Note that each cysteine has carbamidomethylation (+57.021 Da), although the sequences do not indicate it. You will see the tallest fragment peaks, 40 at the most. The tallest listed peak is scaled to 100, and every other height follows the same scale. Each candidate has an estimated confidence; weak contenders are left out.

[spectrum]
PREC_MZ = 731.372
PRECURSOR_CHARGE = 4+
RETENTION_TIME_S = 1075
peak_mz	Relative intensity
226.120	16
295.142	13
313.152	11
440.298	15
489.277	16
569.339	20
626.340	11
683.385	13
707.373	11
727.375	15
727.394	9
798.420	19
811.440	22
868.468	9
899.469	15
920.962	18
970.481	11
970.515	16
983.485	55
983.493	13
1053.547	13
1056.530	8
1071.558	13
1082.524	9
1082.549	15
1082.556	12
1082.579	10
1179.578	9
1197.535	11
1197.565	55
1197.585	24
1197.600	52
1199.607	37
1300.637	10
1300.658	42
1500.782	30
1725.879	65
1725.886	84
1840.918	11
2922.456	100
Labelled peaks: 489.277 [y5], 626.340 [y6], 727.375 [y7], 798.420 [y8], 899.469 [y9], 970.515 [y10], 1071.558 [y11], 1199.607 [y13], 1300.658 [y14], 707.373 [y15(2+)], 1500.782 [y16], 1725.886 [y18], 1840.918 [y19], 920.962 [y19(2+)], 970.481 [y20(2+)], 1056.530 [y22(2+)], 440.298 [b4], 569.339 [b5], 683.385 [b6], 811.440 [b7], 868.468 [b8], 983.493 [b9], 1082.556 [b10], 1197.585 [b11], 1053.547 [y11-H2O], 1179.578 [b11-H2O], 2922.456 [p], 226.120 [internal-PQ], 295.142 [internal-PQS-H2O], 313.152 [internal-PQS]
Interpretation: RLGLENQGDVDPQSITGATATATHGTGVR
Reliability: 99%
PTMs: none | Chemical formula: C120H200N40O45 | Calculated monoisotopic mass: 2921.4591 Da | Explained intensity: 69%

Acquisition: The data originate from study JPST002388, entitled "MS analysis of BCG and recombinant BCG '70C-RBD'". Recorded for this sample: organism: Mycobacterium bovis BCG; medium: Sauton medium; extract: SDS-PAGE gel band, in-gel trypsin digest. The enzyme used for digestion was trypsin. Recorded on TripleTOF 5600.